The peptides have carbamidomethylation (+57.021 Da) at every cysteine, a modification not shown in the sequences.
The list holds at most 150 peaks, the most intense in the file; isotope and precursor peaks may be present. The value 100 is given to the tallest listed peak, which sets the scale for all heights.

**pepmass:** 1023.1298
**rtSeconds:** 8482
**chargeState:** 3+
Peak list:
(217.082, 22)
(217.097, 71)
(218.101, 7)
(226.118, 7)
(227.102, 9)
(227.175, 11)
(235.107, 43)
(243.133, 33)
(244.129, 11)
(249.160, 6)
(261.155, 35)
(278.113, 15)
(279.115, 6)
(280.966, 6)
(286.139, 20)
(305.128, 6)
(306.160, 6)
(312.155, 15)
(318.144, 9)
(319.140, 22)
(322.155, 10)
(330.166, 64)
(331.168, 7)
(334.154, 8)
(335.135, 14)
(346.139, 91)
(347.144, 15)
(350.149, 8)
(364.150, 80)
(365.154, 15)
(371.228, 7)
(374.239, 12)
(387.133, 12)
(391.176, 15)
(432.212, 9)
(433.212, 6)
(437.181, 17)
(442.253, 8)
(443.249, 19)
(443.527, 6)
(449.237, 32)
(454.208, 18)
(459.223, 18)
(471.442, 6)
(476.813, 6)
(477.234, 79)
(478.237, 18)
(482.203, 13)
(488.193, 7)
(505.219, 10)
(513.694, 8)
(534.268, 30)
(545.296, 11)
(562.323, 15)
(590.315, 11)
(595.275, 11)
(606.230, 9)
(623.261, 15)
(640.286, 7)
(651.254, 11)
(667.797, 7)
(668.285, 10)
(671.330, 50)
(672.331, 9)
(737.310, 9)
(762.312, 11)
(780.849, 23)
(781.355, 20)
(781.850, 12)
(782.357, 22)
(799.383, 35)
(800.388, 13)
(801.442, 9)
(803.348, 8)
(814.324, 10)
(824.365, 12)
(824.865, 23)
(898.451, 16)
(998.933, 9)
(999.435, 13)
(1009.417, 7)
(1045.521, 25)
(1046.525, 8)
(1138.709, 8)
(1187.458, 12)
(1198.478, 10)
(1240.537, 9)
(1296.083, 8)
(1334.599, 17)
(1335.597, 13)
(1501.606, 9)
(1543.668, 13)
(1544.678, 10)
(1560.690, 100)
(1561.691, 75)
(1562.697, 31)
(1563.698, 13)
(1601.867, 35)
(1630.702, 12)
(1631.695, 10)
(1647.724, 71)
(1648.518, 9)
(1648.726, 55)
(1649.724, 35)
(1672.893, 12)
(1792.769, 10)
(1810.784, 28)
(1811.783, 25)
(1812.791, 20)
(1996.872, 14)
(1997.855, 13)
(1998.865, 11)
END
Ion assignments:
y2: 261.16
y3: 374.24
y4: 534.27
y5: 671.33
y6: 799.38
y7: 898.45
y8: 1045.52
y10: 1334.60
y10(2+): 667.80
y12: 1560.69
y12(2+): 780.85
y13: 1647.72
y13(2+): 824.37
y14: 1810.78
y15: 1996.87
y15(2+): 998.93
y20(2+): 1296.08
b2: 235.11
b3: 364.15
b4: 477.23
b5: 590.32
y2-NH3: 244.13
y6-NH3: 782.36
y12-NH3: 1543.67
y13-NH3: 1630.70
y14-H2O: 1792.77
b2-H2O: 217.10
b3-H2O: 346.14
b4-H2O: 459.22
a4: 449.24
a5: 562.32
int(SE): 217.08
int(PE): 227.10
int(LI): 227.18
int(EL): 243.13
int(YN): 278.11
int(FW-CO): 306.16
int(SEL-H2O): 312.16
int(NGF): 319.14
int(WY-CO): 322.16
int(SEL): 330.17
int(FW): 334.15
int(YNG): 335.14
int(WY): 350.15
int(PEC): 387.13
int(GFW): 391.18
int(WYS): 437.18
int(SELI): 443.25
int(YNGF): 482.20
int(NGFW): 505.22
int(PECEFV): 762.31
b2-H2O M+1: 218.10
int(YN) M+1: 279.12
int(SEL) M+1: 331.17
b3-H2O M+1: 347.14
b3 M+1: 365.15
b4 M+1: 478.24
y5 M+1: 672.33
y12(2+) M+1: 781.36
y12(2+) M+2: 781.85
y6 M+1: 800.39
y13(2+) M+1: 824.87
y15(2+) M+1: 999.44
y8 M+1: 1046.53
y10 M+1: 1335.60
y12-NH3 M+1: 1544.68
y12 M+1: 1561.69
y12 M+2: 1562.70
y12 M+3: 1563.70
y13-NH3 M+1: 1631.70
y13 M+1: 1648.73
y13 M+2: 1649.72
y14 M+1: 1811.78
y14 M+2: 1812.79
Suggested sequence: FSELIYNGFWYSPECEFVQHCINK (confidence 99%)
Modified residues: only the fixed ones
Calculated monoisotopic mass: 3066.3681 Da
Precursor error: -0.2 ppm
Intensity explained: 83%
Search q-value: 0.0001
Measured neutral mass: 3066.368 Da

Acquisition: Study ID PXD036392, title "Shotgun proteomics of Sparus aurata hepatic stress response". This one is from Sparus aurata. The sample: material: liver; trial: net handling; time: 45 days. Cleaved with trypsin. Acquisition was done on Q Exactive.